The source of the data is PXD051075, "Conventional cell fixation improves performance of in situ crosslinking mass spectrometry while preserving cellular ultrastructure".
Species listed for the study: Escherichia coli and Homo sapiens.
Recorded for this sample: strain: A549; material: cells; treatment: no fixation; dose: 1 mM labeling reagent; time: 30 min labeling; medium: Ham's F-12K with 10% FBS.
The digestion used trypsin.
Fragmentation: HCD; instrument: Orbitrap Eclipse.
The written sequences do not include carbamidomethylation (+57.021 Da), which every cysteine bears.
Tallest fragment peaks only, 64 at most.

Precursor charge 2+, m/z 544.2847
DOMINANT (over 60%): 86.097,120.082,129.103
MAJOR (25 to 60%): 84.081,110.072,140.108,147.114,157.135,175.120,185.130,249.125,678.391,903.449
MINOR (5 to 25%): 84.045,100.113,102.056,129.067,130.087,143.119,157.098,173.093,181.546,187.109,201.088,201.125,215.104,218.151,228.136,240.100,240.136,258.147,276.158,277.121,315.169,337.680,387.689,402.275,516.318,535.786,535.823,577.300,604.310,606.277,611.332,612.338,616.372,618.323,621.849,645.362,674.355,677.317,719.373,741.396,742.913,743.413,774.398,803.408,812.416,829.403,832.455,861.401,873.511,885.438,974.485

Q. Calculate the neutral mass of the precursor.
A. The expression (m/z − 1.00728) × 2 evaluates to 1086.555 Da.

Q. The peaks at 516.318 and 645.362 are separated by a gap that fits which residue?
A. Delta = 129.044; match: glutamate (E) (residue mass 129.043).

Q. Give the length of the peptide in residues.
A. 9 residues in total.

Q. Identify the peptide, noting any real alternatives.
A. LAEEENK[Propionyl]AK [90%]

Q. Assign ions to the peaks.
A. 86.097 is immonium L/I, 129.103 is y1-H2O, 157.135 is a2, 903.449 is y7, 185.130 is b2, 84.081 is immonium K-NH3, 147.114 is y1, 974.485 is y8, 645.362 is y5, 774.398 is y6, 218.151 is y2, 102.056 is immonium E, 130.087 is y1-NH3, 84.045 is immonium E-H2O, 516.318 is y4, 201.125 is y2-NH3, 402.275 is y3, 885.438 is y7-H2O

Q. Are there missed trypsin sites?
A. Missed sites: 0.

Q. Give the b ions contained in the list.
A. b2.